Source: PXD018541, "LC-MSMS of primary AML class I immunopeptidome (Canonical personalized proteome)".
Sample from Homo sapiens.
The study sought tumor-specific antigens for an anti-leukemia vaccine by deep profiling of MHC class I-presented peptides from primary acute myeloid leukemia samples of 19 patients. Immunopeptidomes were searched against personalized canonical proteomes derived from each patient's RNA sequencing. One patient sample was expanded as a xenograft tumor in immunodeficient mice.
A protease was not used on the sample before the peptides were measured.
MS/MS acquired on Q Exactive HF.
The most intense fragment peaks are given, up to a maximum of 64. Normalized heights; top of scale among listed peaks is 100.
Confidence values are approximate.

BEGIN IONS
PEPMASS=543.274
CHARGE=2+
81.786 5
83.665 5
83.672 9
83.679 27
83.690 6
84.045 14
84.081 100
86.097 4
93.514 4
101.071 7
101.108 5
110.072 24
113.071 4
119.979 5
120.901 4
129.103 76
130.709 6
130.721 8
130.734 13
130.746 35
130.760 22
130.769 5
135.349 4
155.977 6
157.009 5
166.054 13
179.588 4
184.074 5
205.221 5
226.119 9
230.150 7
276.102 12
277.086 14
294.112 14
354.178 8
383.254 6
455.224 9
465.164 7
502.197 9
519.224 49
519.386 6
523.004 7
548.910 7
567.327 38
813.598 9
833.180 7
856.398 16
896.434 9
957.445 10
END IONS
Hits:
1. KTLSHPQQM[+15.9949] (confidence 99%)
Calculated mass: 1084.5335 Da; Cleavages seen: 5 of 8; Precursor neutral mass: 1084.533 Da; Residues the ladder does not order: L3-H5, P6-Q7
Peak assignments:
immonium Q-NH3 84.045
immonium K-NH3 84.081
immonium L/I 86.097
immonium Q 101.071
a1 101.108
immonium H 110.072
y1 166.054
b2 230.150
y2-H2O 276.102
y2-NH3 277.086
y2 294.112
internal PQQ 354.178
y4-CH4SO 455.224
y4-NH3 502.197
y4 519.224
b5 567.327
y7 856.398
y8 957.445